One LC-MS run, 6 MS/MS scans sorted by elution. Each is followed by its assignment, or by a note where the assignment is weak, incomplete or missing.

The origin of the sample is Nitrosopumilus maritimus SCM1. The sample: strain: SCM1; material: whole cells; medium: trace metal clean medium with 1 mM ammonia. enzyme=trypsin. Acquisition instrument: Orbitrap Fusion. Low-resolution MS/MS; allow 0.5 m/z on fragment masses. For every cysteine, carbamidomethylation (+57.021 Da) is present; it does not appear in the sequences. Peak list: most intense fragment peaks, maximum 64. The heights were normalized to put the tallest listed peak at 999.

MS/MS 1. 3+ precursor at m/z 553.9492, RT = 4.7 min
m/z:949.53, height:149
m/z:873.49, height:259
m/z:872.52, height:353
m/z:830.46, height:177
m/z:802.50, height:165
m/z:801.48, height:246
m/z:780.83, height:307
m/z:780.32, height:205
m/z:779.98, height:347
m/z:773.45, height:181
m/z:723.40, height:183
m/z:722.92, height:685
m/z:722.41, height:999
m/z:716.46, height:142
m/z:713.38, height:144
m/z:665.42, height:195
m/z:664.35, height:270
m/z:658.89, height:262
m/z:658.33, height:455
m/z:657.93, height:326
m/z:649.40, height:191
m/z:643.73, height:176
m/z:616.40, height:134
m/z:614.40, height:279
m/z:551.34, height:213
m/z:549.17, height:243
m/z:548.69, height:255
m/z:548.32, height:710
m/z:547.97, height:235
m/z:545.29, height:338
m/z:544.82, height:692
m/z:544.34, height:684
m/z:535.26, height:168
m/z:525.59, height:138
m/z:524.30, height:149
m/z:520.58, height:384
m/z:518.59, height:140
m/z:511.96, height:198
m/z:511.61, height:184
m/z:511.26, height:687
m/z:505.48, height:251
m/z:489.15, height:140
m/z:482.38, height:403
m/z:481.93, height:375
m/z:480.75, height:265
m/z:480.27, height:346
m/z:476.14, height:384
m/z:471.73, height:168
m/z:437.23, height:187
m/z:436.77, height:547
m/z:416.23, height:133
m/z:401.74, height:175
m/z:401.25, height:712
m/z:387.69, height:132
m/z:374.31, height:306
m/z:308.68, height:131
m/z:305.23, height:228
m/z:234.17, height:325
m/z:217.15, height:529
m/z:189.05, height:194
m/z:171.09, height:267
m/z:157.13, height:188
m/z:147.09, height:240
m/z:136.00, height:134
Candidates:
1) TDESIRKPEDDARK | 0.99
Modified residues: none | Formula: C67H114N22O27 | Monoisotopic mass: 1658.8224 Da | Precursor error: +2.0 ppm | Organism: Nitrosopumilus maritimus
Identified fragments:
m/z:949.53, height:149, ion:?
m/z:873.49, height:259, ion:?
m/z:872.52, height:353, ion:?
m/z:830.46, height:177, ion:b7 or y7
m/z:802.50, height:165, ion:?
m/z:801.48, height:246, ion:?
m/z:780.83, height:307, ion:?
m/z:780.32, height:205, ion:?
m/z:779.98, height:347, ion:y13 2+
m/z:773.45, height:181, ion:?
m/z:723.40, height:183, ion:?
m/z:722.92, height:685, ion:?
m/z:722.41, height:999, ion:y12 2+
m/z:716.46, height:142, ion:?
m/z:713.38, height:144, ion:?
m/z:665.42, height:195, ion:?
m/z:664.35, height:270, ion:?
m/z:658.89, height:262, ion:?
m/z:658.33, height:455, ion:y11 2+
m/z:657.93, height:326, ion:?
m/z:649.40, height:191, ion:?
m/z:643.73, height:176, ion:b11 2+
m/z:616.40, height:134, ion:?
m/z:614.40, height:279, ion:y10 2+
m/z:551.34, height:213, ion:?
m/z:549.17, height:243, ion:?
m/z:548.69, height:255, ion:?
m/z:548.32, height:710, ion:parent-H2O 3+
m/z:547.97, height:235, ion:?
m/z:545.29, height:338, ion:?
m/z:544.82, height:692, ion:?
m/z:544.34, height:684, ion:?
m/z:535.26, height:168, ion:?
m/z:525.59, height:138, ion:?
m/z:524.30, height:149, ion:?
m/z:520.58, height:384, ion:y13 3+
m/z:518.59, height:140, ion:?
m/z:511.96, height:198, ion:?
m/z:511.61, height:184, ion:?
m/z:511.26, height:687, ion:?
m/z:505.48, height:251, ion:b13 3+
m/z:489.15, height:140, ion:y4
m/z:482.38, height:403, ion:?
m/z:481.93, height:375, ion:y12 3+
m/z:480.75, height:265, ion:?
m/z:480.27, height:346, ion:?
m/z:476.14, height:384, ion:?
m/z:471.73, height:168, ion:?
m/z:437.23, height:187, ion:?
m/z:436.77, height:547, ion:?
m/z:416.23, height:133, ion:?
m/z:401.74, height:175, ion:?
m/z:401.25, height:712, ion:?
m/z:387.69, height:132, ion:?
m/z:374.31, height:306, ion:y3
m/z:308.68, height:131, ion:?
m/z:305.23, height:228, ion:?
m/z:234.17, height:325, ion:?
m/z:217.15, height:529, ion:b2
m/z:189.05, height:194, ion:a2
m/z:171.09, height:267, ion:?
m/z:157.13, height:188, ion:?
m/z:147.09, height:240, ion:y1
m/z:136.00, height:134, ion:?

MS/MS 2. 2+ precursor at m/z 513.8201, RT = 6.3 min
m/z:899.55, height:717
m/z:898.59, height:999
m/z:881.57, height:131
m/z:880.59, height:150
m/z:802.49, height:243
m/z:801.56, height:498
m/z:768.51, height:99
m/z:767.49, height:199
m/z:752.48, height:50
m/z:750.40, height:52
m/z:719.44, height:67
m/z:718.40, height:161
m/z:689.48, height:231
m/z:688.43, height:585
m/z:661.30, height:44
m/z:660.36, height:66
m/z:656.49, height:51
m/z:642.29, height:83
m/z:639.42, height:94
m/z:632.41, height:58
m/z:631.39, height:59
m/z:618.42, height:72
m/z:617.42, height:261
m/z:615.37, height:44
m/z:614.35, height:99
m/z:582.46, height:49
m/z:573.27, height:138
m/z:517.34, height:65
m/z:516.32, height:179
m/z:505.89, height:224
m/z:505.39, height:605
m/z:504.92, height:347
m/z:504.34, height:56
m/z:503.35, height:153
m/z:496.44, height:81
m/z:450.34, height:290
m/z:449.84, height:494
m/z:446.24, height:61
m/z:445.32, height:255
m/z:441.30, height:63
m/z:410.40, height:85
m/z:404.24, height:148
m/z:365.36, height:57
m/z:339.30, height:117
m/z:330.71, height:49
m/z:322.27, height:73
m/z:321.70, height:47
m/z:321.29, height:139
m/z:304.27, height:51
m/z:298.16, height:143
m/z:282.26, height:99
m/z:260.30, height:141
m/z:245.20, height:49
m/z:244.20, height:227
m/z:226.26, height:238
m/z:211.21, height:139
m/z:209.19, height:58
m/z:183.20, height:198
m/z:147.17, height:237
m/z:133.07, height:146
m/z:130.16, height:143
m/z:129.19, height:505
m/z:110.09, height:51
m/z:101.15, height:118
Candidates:
1) KPLATAGQLK | 0.99
Modified residues: none | Formula: C46H83N13O13 | Monoisotopic mass: 1025.6233 Da | Precursor error: +2.3 ppm | Organism: Nitrosopumilus maritimus
Identified fragments:
m/z:899.55, height:717, ion:y9 isotope
m/z:898.59, height:999, ion:y9
m/z:881.57, height:131, ion:?
m/z:880.59, height:150, ion:b9
m/z:802.49, height:243, ion:y8 isotope
m/z:801.56, height:498, ion:y8
m/z:768.51, height:99, ion:b8 isotope
m/z:767.49, height:199, ion:b8
m/z:752.48, height:50, ion:?
m/z:750.40, height:52, ion:b8-NH3
m/z:719.44, height:67, ion:?
m/z:718.40, height:161, ion:?
m/z:689.48, height:231, ion:y7 isotope
m/z:688.43, height:585, ion:y7
m/z:661.30, height:44, ion:?
m/z:660.36, height:66, ion:?
m/z:656.49, height:51, ion:?
m/z:642.29, height:83, ion:?
m/z:639.42, height:94, ion:b7
m/z:632.41, height:58, ion:?
m/z:631.39, height:59, ion:?
m/z:618.42, height:72, ion:y6 isotope
m/z:617.42, height:261, ion:y6
m/z:615.37, height:44, ion:?
m/z:614.35, height:99, ion:?
m/z:582.46, height:49, ion:b6
m/z:573.27, height:138, ion:?
m/z:517.34, height:65, ion:y5 isotope
m/z:516.32, height:179, ion:y5
m/z:505.89, height:224, ion:?
m/z:505.39, height:605, ion:?
m/z:504.92, height:347, ion:parent-H2O 2+
m/z:504.34, height:56, ion:?
m/z:503.35, height:153, ion:?
m/z:496.44, height:81, ion:?
m/z:450.34, height:290, ion:?
m/z:449.84, height:494, ion:y9 2+
m/z:446.24, height:61, ion:y4 isotope
m/z:445.32, height:255, ion:y4
m/z:441.30, height:63, ion:?
m/z:410.40, height:85, ion:b4
m/z:404.24, height:148, ion:?
m/z:365.36, height:57, ion:?
m/z:339.30, height:117, ion:b3
m/z:330.71, height:49, ion:?
m/z:322.27, height:73, ion:?
m/z:321.70, height:47, ion:?
m/z:321.29, height:139, ion:b3-H2O
m/z:304.27, height:51, ion:?
m/z:298.16, height:143, ion:?
m/z:282.26, height:99, ion:?
m/z:260.30, height:141, ion:y2
m/z:245.20, height:49, ion:?
m/z:244.20, height:227, ion:?
m/z:226.26, height:238, ion:b2
m/z:211.21, height:139, ion:?
m/z:209.19, height:58, ion:b2-NH3
m/z:183.20, height:198, ion:?
m/z:147.17, height:237, ion:y1
m/z:133.07, height:146, ion:?
m/z:130.16, height:143, ion:?
m/z:129.19, height:505, ion:y1-H2O
m/z:110.09, height:51, ion:?
m/z:101.15, height:118, ion:a1

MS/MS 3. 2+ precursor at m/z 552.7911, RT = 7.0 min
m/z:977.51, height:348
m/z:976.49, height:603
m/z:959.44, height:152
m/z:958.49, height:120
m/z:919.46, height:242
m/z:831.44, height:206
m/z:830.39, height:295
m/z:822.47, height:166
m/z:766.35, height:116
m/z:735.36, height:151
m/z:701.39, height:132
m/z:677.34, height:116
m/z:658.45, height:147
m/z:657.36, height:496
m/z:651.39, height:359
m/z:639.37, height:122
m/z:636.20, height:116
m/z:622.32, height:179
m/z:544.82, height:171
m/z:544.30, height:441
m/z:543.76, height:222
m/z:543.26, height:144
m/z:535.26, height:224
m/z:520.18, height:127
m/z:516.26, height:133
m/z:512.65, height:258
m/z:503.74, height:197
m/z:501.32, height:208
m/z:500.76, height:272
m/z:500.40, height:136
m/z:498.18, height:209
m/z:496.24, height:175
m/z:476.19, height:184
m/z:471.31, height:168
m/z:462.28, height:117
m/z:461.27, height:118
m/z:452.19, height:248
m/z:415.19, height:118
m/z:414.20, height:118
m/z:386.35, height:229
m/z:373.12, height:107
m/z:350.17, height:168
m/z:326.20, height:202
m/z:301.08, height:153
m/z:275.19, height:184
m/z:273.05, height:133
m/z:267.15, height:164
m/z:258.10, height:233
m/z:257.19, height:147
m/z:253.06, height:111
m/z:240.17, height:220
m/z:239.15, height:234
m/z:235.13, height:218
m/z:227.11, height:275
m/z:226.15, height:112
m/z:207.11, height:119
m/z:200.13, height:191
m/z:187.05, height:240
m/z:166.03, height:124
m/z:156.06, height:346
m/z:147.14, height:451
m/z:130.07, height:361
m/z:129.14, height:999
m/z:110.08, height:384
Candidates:
1) KGPSLSMEQK | 0.99
Modified residues: none | Formula: C46H81N13O16S | Monoisotopic mass: 1103.5645 Da | Precursor error: +2.9 ppm | Organism: Nitrosopumilus maritimus
Identified fragments:
m/z:977.51, height:348, ion:y9 isotope
m/z:976.49, height:603, ion:y9
m/z:959.44, height:152, ion:y9-NH3
m/z:958.49, height:120, ion:b9
m/z:919.46, height:242, ion:y8
m/z:831.44, height:206, ion:?
m/z:830.39, height:295, ion:b8
m/z:822.47, height:166, ion:y7
m/z:766.35, height:116, ion:?
m/z:735.36, height:151, ion:y6
m/z:701.39, height:132, ion:b7
m/z:677.34, height:116, ion:?
m/z:658.45, height:147, ion:?
m/z:657.36, height:496, ion:?
m/z:651.39, height:359, ion:?
m/z:639.37, height:122, ion:?
m/z:636.20, height:116, ion:?
m/z:622.32, height:179, ion:y5
m/z:544.82, height:171, ion:?
m/z:544.30, height:441, ion:?
m/z:543.76, height:222, ion:parent-H2O 2+
m/z:543.26, height:144, ion:?
m/z:535.26, height:224, ion:y4
m/z:520.18, height:127, ion:?
m/z:516.26, height:133, ion:?
m/z:512.65, height:258, ion:?
m/z:503.74, height:197, ion:?
m/z:501.32, height:208, ion:?
m/z:500.76, height:272, ion:?
m/z:500.40, height:136, ion:?
m/z:498.18, height:209, ion:?
m/z:496.24, height:175, ion:?
m/z:476.19, height:184, ion:?
m/z:471.31, height:168, ion:?
m/z:462.28, height:117, ion:?
m/z:461.27, height:118, ion:?
m/z:452.19, height:248, ion:?
m/z:415.19, height:118, ion:?
m/z:414.20, height:118, ion:?
m/z:386.35, height:229, ion:?
m/z:373.12, height:107, ion:?
m/z:350.17, height:168, ion:?
m/z:326.20, height:202, ion:?
m/z:301.08, height:153, ion:?
m/z:275.19, height:184, ion:y2
m/z:273.05, height:133, ion:?
m/z:267.15, height:164, ion:?
m/z:258.10, height:233, ion:y2-NH3
m/z:257.19, height:147, ion:y2-H2O
m/z:253.06, height:111, ion:?
m/z:240.17, height:220, ion:?
m/z:239.15, height:234, ion:?
m/z:235.13, height:218, ion:?
m/z:227.11, height:275, ion:?
m/z:226.15, height:112, ion:?
m/z:207.11, height:119, ion:?
m/z:200.13, height:191, ion:?
m/z:187.05, height:240, ion:?
m/z:166.03, height:124, ion:?
m/z:156.06, height:346, ion:?
m/z:147.14, height:451, ion:y1
m/z:130.07, height:361, ion:?
m/z:129.14, height:999, ion:y1-H2O
m/z:110.08, height:384, ion:?

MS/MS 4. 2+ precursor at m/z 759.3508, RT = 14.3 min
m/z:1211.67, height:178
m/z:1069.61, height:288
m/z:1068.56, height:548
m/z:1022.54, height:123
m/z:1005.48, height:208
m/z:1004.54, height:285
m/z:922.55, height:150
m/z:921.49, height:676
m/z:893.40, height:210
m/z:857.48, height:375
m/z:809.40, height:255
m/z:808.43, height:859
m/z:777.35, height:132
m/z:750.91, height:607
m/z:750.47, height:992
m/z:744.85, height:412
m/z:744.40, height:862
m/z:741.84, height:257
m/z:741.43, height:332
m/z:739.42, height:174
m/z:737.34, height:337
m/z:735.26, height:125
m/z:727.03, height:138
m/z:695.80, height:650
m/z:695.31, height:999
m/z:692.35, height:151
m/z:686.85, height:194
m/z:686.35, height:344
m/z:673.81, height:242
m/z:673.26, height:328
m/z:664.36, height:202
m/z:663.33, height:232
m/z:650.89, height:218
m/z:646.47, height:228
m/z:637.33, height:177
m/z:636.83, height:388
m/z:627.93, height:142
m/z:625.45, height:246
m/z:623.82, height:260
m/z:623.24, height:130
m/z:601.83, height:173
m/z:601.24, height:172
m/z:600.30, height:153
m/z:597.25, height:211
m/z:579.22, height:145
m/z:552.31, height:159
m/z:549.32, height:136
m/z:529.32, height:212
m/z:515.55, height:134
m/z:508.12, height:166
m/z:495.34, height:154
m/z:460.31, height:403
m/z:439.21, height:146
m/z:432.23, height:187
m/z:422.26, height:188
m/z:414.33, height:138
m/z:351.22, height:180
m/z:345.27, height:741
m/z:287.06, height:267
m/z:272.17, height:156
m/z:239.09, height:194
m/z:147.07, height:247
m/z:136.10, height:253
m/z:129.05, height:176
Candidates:
1) ASAGYFIANNNTM[Oxidation]K | 0.80
Identified fragments:
m/z:1211.67, height:178, ion:?
m/z:1069.61, height:288, ion:y9 isotope
m/z:1068.56, height:548, ion:y9
m/z:1022.54, height:123, ion:?
m/z:1005.48, height:208, ion:?
m/z:1004.54, height:285, ion:?
m/z:922.55, height:150, ion:y8 isotope
m/z:921.49, height:676, ion:y8
m/z:893.40, height:210, ion:?
m/z:857.48, height:375, ion:?
m/z:809.40, height:255, ion:y7 isotope
m/z:808.43, height:859, ion:y7
m/z:777.35, height:132, ion:?
m/z:750.91, height:607, ion:?
m/z:750.47, height:992, ion:parent-H2O 2+
m/z:744.85, height:412, ion:?
m/z:744.40, height:862, ion:?
m/z:741.84, height:257, ion:?
m/z:741.43, height:332, ion:?
m/z:739.42, height:174, ion:?
m/z:737.34, height:337, ion:y6
m/z:735.26, height:125, ion:?
m/z:727.03, height:138, ion:?
m/z:695.80, height:650, ion:?
m/z:695.31, height:999, ion:?
m/z:692.35, height:151, ion:b7-H2O
m/z:686.85, height:194, ion:?
m/z:686.35, height:344, ion:?
m/z:673.81, height:242, ion:?
m/z:673.26, height:328, ion:?
m/z:664.36, height:202, ion:?
m/z:663.33, height:232, ion:?
m/z:650.89, height:218, ion:?
m/z:646.47, height:228, ion:?
m/z:637.33, height:177, ion:?
m/z:636.83, height:388, ion:?
m/z:627.93, height:142, ion:?
m/z:625.45, height:246, ion:?
m/z:623.82, height:260, ion:?
m/z:623.24, height:130, ion:y5
m/z:601.83, height:173, ion:?
m/z:601.24, height:172, ion:?
m/z:600.30, height:153, ion:?
m/z:597.25, height:211, ion:b6
m/z:579.22, height:145, ion:b6-H2O
m/z:552.31, height:159, ion:?
m/z:549.32, height:136, ion:?
m/z:529.32, height:212, ion:?
m/z:515.55, height:134, ion:?
m/z:508.12, height:166, ion:?
m/z:495.34, height:154, ion:?
m/z:460.31, height:403, ion:?
m/z:439.21, height:146, ion:?
m/z:432.23, height:187, ion:b5-H2O
m/z:422.26, height:188, ion:a5
m/z:414.33, height:138, ion:?
m/z:351.22, height:180, ion:?
m/z:345.27, height:741, ion:?
m/z:287.06, height:267, ion:b4
m/z:272.17, height:156, ion:?
m/z:239.09, height:194, ion:?
m/z:147.07, height:247, ion:y1
m/z:136.10, height:253, ion:imm Y
m/z:129.05, height:176, ion:y1-H2O

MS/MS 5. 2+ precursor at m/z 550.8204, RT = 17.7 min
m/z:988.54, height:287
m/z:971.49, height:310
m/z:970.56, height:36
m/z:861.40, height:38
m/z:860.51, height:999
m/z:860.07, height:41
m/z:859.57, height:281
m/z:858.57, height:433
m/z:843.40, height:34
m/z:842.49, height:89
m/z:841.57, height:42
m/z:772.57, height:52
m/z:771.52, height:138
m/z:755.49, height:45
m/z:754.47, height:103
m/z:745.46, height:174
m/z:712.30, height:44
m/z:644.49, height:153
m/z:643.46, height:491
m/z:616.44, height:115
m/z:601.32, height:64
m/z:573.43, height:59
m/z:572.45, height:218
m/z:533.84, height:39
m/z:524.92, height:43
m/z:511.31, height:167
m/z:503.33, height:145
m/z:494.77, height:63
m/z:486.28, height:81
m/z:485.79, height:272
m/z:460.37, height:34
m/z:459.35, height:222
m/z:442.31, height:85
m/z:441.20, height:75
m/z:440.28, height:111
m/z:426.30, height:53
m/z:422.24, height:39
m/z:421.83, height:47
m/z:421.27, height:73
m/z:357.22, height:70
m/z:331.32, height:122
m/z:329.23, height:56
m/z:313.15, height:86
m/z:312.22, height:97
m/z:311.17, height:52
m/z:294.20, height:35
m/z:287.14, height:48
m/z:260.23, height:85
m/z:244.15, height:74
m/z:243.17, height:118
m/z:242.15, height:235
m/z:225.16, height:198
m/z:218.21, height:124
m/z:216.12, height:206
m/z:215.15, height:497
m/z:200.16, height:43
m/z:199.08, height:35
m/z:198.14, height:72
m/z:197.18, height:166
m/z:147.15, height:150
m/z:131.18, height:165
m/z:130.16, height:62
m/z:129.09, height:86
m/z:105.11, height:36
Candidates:
1) ELSQAIQIAK | 0.99
Modified residues: none | Formula: C48H85N13O16 | Monoisotopic mass: 1099.6237 Da | Precursor error: +2.3 ppm | Organism: Nitrosopumilus maritimus
Identified fragments:
m/z:988.54, height:287, ion:?
m/z:971.49, height:310, ion:y9
m/z:970.56, height:36, ion:?
m/z:861.40, height:38, ion:?
m/z:860.51, height:999, ion:?
m/z:860.07, height:41, ion:?
m/z:859.57, height:281, ion:y8 isotope
m/z:858.57, height:433, ion:y8
m/z:843.40, height:34, ion:?
m/z:842.49, height:89, ion:?
m/z:841.57, height:42, ion:y8-NH3
m/z:772.57, height:52, ion:y7 isotope
m/z:771.52, height:138, ion:y7
m/z:755.49, height:45, ion:y7-NH3 isotope
m/z:754.47, height:103, ion:y7-NH3
m/z:745.46, height:174, ion:?
m/z:712.30, height:44, ion:?
m/z:644.49, height:153, ion:y6 isotope
m/z:643.46, height:491, ion:y6
m/z:616.44, height:115, ion:?
m/z:601.32, height:64, ion:?
m/z:573.43, height:59, ion:y5 isotope
m/z:572.45, height:218, ion:y5
m/z:533.84, height:39, ion:?
m/z:524.92, height:43, ion:?
m/z:511.31, height:167, ion:b5-H2O
m/z:503.33, height:145, ion:?
m/z:494.77, height:63, ion:?
m/z:486.28, height:81, ion:y9 2+
m/z:485.79, height:272, ion:?
m/z:460.37, height:34, ion:y4 isotope
m/z:459.35, height:222, ion:y4
m/z:442.31, height:85, ion:y4-NH3
m/z:441.20, height:75, ion:?
m/z:440.28, height:111, ion:b4-H2O
m/z:426.30, height:53, ion:?
m/z:422.24, height:39, ion:?
m/z:421.83, height:47, ion:?
m/z:421.27, height:73, ion:?
m/z:357.22, height:70, ion:?
m/z:331.32, height:122, ion:y3
m/z:329.23, height:56, ion:?
m/z:313.15, height:86, ion:?
m/z:312.22, height:97, ion:b3-H2O
m/z:311.17, height:52, ion:?
m/z:294.20, height:35, ion:?
m/z:287.14, height:48, ion:?
m/z:260.23, height:85, ion:?
m/z:244.15, height:74, ion:?
m/z:243.17, height:118, ion:b2
m/z:242.15, height:235, ion:?
m/z:225.16, height:198, ion:b2-H2O
m/z:218.21, height:124, ion:y2
m/z:216.12, height:206, ion:?
m/z:215.15, height:497, ion:a2
m/z:200.16, height:43, ion:y2-H2O
m/z:199.08, height:35, ion:?
m/z:198.14, height:72, ion:?
m/z:197.18, height:166, ion:?
m/z:147.15, height:150, ion:y1
m/z:131.18, height:165, ion:?
m/z:130.16, height:62, ion:?
m/z:129.09, height:86, ion:y1-H2O
m/z:105.11, height:36, ion:?

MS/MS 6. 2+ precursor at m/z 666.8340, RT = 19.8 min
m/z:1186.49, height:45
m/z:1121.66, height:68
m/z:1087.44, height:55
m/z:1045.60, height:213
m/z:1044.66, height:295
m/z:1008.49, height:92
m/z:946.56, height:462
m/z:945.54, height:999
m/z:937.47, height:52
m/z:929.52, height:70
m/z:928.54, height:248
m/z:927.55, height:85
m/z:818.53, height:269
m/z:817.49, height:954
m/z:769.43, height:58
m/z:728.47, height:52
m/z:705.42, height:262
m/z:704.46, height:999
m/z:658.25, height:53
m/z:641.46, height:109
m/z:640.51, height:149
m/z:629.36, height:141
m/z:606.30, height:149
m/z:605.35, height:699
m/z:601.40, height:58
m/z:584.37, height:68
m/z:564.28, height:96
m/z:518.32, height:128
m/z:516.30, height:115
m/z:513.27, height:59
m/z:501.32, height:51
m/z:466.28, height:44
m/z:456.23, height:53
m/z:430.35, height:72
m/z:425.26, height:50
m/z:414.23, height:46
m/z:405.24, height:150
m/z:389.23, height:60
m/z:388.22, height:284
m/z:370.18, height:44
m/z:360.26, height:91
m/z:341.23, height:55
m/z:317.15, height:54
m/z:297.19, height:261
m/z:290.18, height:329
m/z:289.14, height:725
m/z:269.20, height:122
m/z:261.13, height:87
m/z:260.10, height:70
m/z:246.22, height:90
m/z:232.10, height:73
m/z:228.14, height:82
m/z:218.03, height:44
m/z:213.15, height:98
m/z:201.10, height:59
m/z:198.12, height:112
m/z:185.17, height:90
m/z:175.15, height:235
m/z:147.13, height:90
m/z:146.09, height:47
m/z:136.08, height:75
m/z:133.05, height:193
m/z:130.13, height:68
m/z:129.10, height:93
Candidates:
1) AGCVQIVSIDDR | 0.99
Modified residues: only the fixed ones | Formula: C54H93N17O20S | Monoisotopic mass: 1331.6503 Da | Precursor error: +2.3 ppm | Organism: Nitrosopumilus maritimus
Identified fragments:
m/z:1186.49, height:45, ion:?
m/z:1121.66, height:68, ion:?
m/z:1087.44, height:55, ion:?
m/z:1045.60, height:213, ion:y9 isotope
m/z:1044.66, height:295, ion:y9
m/z:1008.49, height:92, ion:?
m/z:946.56, height:462, ion:y8 isotope
m/z:945.54, height:999, ion:y8
m/z:937.47, height:52, ion:?
m/z:929.52, height:70, ion:b9 isotope
m/z:928.54, height:248, ion:b9
m/z:927.55, height:85, ion:y8-H2O
m/z:818.53, height:269, ion:y7 isotope
m/z:817.49, height:954, ion:y7
m/z:769.43, height:58, ion:?
m/z:728.47, height:52, ion:b7
m/z:705.42, height:262, ion:y6 isotope
m/z:704.46, height:999, ion:y6
m/z:658.25, height:53, ion:?
m/z:641.46, height:109, ion:?
m/z:640.51, height:149, ion:?
m/z:629.36, height:141, ion:b6
m/z:606.30, height:149, ion:y5 isotope
m/z:605.35, height:699, ion:y5
m/z:601.40, height:58, ion:a6
m/z:584.37, height:68, ion:?
m/z:564.28, height:96, ion:?
m/z:518.32, height:128, ion:y4
m/z:516.30, height:115, ion:b5
m/z:513.27, height:59, ion:?
m/z:501.32, height:51, ion:y4-NH3
m/z:466.28, height:44, ion:?
m/z:456.23, height:53, ion:?
m/z:430.35, height:72, ion:?
m/z:425.26, height:50, ion:?
m/z:414.23, height:46, ion:?
m/z:405.24, height:150, ion:y3
m/z:389.23, height:60, ion:b4 isotope
m/z:388.22, height:284, ion:b4
m/z:370.18, height:44, ion:b4-H2O
m/z:360.26, height:91, ion:a4
m/z:341.23, height:55, ion:?
m/z:317.15, height:54, ion:?
m/z:297.19, height:261, ion:?
m/z:290.18, height:329, ion:?
m/z:289.14, height:725, ion:b3
m/z:269.20, height:122, ion:?
m/z:261.13, height:87, ion:a3
m/z:260.10, height:70, ion:?
m/z:246.22, height:90, ion:?
m/z:232.10, height:73, ion:?
m/z:228.14, height:82, ion:?
m/z:218.03, height:44, ion:?
m/z:213.15, height:98, ion:?
m/z:201.10, height:59, ion:?
m/z:198.12, height:112, ion:?
m/z:185.17, height:90, ion:?
m/z:175.15, height:235, ion:y1
m/z:147.13, height:90, ion:?
m/z:146.09, height:47, ion:?
m/z:136.08, height:75, ion:?
m/z:133.05, height:193, ion:?
m/z:130.13, height:68, ion:?
m/z:129.10, height:93, ion:b2